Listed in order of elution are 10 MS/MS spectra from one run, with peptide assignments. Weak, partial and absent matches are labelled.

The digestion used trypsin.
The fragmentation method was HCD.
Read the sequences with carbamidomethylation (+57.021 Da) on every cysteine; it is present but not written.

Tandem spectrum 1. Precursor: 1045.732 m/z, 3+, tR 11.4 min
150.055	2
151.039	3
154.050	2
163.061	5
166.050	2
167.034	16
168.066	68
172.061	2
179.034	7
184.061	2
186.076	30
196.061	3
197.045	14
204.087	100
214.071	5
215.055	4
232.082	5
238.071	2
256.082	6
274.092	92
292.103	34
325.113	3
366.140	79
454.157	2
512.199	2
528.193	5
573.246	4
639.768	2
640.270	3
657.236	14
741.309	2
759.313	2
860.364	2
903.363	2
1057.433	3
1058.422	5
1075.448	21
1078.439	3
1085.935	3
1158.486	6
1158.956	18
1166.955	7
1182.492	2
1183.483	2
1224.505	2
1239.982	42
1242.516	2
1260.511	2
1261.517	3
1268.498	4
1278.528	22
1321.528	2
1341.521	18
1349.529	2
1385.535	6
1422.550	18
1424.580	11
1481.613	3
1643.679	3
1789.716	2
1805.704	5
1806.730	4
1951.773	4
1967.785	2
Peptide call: N[Glycan:HexNAc4Hex5Fuc1NeuAc1]TTGEHCEK - 0.90
Matched intensity: 67%; Neutral mass: 3134.174 Da; Order not shown by the fragments: N1-T2, G4-E5, C7-K9
Fragment ions:
oxonium HexNAc-2H2O	168.066
oxonium HexNAc-H2O	186.076
oxonium HexNAc	204.087
oxonium NeuAc-H2O	274.092
oxonium NeuAc	292.103
oxonium HexHexNAc	366.140
oxonium HexHexNAcFuc	512.199
oxonium Hex2HexNAc	528.193
y4	573.246
Y1²⁺	639.768
b6	640.270
oxonium HexHexNAcNeuAc	657.236
y6-H2O	741.309
y6	759.313
y7	860.364
Y4²⁺	903.363
Y0	1075.448
Y1	1278.528
Y1+Fuc	1424.580
Y2	1481.613
Y3	1643.679
Y4	1805.704
Y5	1967.785

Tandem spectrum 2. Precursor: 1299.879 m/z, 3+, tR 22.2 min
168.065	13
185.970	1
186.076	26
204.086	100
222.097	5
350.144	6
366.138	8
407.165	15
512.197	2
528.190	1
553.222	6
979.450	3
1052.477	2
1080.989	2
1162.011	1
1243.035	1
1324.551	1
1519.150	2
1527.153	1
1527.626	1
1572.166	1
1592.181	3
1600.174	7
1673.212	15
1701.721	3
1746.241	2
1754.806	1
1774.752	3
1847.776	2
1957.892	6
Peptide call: not identified
Neutral mass: 3896.615 Da

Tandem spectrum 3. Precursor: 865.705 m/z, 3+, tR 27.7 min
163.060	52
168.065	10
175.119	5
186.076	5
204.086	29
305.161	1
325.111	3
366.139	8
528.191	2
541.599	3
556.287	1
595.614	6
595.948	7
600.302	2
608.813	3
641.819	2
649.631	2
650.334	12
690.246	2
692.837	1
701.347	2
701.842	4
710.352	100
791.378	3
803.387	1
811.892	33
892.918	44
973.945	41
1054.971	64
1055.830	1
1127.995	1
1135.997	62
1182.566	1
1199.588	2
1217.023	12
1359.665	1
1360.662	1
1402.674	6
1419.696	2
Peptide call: RFN[Glycan:HexNAc2Hex6]GSVSFFR - 0.90
Matched intensity: 68%; Neutral mass: 2594.093 Da; Order not shown by the fragments: R1-V6, S7-F9
Fragment ions:
oxonium HexNAc-2H2O	168.065
y1	175.119
oxonium HexNAc-H2O	186.076
oxonium HexNAc	204.086
y2-NH3	305.161
oxonium HexHexNAc	366.139
oxonium Hex2HexNAc	528.191
Y2³⁺	541.599
y4	556.287
Y3³⁺	595.614
Y3³⁺ iso1	595.948
Y0²⁺	608.813
Y4³⁺	649.631
Y1²⁺	710.352
Y2²⁺	811.892
Y3²⁺	892.918
Y4²⁺	973.945
Y5²⁺	1054.971
Y1	1419.696

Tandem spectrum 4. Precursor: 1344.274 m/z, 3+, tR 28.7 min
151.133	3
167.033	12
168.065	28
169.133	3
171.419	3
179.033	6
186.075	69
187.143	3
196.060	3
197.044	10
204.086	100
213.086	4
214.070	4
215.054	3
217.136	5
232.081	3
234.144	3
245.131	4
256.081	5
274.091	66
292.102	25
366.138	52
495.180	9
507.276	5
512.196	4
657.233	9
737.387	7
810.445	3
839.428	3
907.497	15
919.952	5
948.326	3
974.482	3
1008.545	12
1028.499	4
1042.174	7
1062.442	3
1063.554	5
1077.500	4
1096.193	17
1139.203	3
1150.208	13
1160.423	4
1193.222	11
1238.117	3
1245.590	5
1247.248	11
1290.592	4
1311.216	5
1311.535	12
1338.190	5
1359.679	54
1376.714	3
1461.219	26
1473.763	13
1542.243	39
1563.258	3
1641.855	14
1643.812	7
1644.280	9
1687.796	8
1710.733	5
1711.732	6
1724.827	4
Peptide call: unassigned
Neutral mass: 4029.800 Da

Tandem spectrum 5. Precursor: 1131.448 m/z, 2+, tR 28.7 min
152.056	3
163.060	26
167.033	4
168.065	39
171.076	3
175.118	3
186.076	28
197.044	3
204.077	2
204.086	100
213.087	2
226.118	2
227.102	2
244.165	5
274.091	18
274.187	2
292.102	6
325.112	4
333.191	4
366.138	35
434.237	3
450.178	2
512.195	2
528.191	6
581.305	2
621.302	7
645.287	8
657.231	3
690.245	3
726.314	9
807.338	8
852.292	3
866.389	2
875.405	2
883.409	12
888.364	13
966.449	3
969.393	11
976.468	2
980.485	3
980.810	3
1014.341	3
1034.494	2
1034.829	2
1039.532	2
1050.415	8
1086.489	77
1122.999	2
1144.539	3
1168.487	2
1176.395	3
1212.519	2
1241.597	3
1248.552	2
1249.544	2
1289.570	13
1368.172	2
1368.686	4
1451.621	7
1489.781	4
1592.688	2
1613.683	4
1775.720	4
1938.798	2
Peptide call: GMNFTWK plus an N-glycan near 1378 Da; its composition is open - 0.90
Neutral mass: 2260.881 Da
Fragment ions:
oxonium HexNAc-2H2O	168.065
oxonium HexNAc-H2O	186.076
oxonium HexNAc	204.086
y2	333.191
oxonium HexHexNAc	366.138
y3	434.237
b4	450.178
oxonium Hex2HexNAc	528.191
y4	581.305
Y2²⁺	645.287
Y3²⁺	726.314
Y4²⁺	807.338
Y0	883.409
Y5²⁺	888.364
Y1	1086.489
Y2	1289.570
Y3	1451.621
Y4	1613.683
Y5	1775.720

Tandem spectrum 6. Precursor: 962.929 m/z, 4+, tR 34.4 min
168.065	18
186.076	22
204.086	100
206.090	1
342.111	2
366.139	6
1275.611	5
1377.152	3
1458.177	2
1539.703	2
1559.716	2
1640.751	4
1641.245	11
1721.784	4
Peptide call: no peptide assigned
Neutral mass: 3847.687 Da

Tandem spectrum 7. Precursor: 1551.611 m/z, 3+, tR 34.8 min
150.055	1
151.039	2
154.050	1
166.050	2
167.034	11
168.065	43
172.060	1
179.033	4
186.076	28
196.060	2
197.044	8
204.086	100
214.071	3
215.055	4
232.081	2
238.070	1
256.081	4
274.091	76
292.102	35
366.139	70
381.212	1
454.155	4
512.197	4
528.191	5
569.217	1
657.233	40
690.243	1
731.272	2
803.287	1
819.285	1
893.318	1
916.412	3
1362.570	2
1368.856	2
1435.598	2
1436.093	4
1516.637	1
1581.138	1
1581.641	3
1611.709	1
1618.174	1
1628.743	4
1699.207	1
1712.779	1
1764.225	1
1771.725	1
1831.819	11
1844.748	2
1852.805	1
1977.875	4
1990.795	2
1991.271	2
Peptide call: no peptide assigned
Neutral mass: 4651.811 Da

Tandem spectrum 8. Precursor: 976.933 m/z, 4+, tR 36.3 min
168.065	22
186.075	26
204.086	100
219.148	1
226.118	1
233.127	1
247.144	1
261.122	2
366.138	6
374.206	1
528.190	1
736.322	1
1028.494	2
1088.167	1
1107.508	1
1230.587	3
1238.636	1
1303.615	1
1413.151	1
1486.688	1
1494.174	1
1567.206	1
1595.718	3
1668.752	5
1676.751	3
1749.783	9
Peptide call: no confident match
Neutral mass: 3903.703 Da

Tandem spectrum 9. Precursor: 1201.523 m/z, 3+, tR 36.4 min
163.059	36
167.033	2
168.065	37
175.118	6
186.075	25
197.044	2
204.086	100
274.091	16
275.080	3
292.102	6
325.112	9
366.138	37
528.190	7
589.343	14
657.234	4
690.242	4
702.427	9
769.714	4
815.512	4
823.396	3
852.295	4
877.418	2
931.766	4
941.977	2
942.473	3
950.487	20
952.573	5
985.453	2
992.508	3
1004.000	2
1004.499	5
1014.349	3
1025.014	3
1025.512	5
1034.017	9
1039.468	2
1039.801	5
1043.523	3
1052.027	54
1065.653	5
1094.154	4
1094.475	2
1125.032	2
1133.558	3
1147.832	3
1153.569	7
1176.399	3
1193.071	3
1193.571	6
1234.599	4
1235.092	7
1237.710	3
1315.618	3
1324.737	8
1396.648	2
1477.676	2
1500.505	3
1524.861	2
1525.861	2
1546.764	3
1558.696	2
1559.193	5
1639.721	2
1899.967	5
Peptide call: NCTSISGDLHILPVAFR carrying about 1703 Da of N-glycan of unsettled composition - 0.90
Neutral mass: 3601.547 Da
Fragment ions:
oxonium HexNAc-2H2O	168.065
y1	175.118
oxonium HexNAc-H2O	186.075
oxonium HexNAc	204.086
b2	275.080
oxonium HexHexNAc	366.138
oxonium Hex2HexNAc	528.190
y5	589.343
y6	702.427
y7	815.512
Y3³⁺	823.396
Y4³⁺	877.418
Y0²⁺	950.487
y8	952.573
Y1²⁺	1052.027
y9	1065.653
Y2²⁺	1153.569
Y3²⁺	1234.599
Y3²⁺ iso1	1235.092
y11	1237.710
Y4²⁺	1315.618
y12	1324.737
Y5²⁺	1396.648
y14	1524.861
y14 iso1	1525.861
Y0	1899.967

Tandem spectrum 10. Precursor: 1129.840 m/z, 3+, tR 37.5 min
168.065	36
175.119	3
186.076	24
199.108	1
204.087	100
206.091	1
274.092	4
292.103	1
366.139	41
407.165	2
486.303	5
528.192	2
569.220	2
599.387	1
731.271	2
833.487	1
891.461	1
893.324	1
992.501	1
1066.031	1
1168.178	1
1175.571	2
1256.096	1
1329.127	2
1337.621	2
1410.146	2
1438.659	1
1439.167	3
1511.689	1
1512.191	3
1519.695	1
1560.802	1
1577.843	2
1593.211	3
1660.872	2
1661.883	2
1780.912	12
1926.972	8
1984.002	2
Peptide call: MIENGSLSFLPTLR plus an N-glycan near 1810 Da; its composition is open - 0.90
Neutral mass: 3386.498 Da
Fragment ions:
oxonium HexNAc-2H2O	168.065
y1	175.119
oxonium HexNAc-H2O	186.076
internal PT	199.108
oxonium HexNAc	204.087
oxonium HexHexNAc	366.139
y4	486.303
oxonium Hex2HexNAc	528.192
y5	599.387
y7	833.487
Y2²⁺	992.501
Y0	1577.843
Y1	1780.912
Y1+Fuc	1926.972
Y2	1984.002